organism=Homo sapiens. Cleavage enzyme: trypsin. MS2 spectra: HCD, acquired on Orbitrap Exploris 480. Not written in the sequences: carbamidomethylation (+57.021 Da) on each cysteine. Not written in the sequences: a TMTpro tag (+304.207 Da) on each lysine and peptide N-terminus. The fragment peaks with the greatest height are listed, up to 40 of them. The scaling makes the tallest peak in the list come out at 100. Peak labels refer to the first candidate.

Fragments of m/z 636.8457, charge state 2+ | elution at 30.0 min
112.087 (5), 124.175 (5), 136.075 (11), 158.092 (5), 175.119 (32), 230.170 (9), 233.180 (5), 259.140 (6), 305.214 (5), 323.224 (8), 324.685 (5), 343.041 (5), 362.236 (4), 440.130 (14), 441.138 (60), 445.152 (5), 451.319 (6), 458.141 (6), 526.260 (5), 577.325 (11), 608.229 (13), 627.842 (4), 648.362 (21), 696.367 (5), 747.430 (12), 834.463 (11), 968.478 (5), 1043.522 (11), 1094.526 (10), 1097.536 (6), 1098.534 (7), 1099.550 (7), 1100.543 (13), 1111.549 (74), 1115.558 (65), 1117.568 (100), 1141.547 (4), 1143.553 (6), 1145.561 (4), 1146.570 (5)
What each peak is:
| m/z | ion |
|---|---|
| 175.119 | y1 +R |
| 526.260 | y4 +SYT |
| 696.367 | y6 +AV |
| 362.236 | b1 +G |
| 577.325 | b3 +SQ |
| 648.362 | b4 +A |
| 747.430 | b5 +V |
| 834.463 | b6 +S |
| 158.092 | y1-NH3 |
| 259.140 | y2-NH3 |
| 627.842 | parent-H2O^2 |
| 112.087 | imm(R-NH3) |
| 136.075 | imm(Y) |
| 305.214 | intact tag |
Leading candidate: GSQAVSYTR (prob. 99%)
Precursor mass error: -2.0 ppm
Bond coverage: 6 of 8
From protein: IgGFc-binding protein (FCGBP, Q9Y6R7)
Neutral mass: 1271.677 Da
Order not fixed by the main ion series: S2-Q3, Y7-T8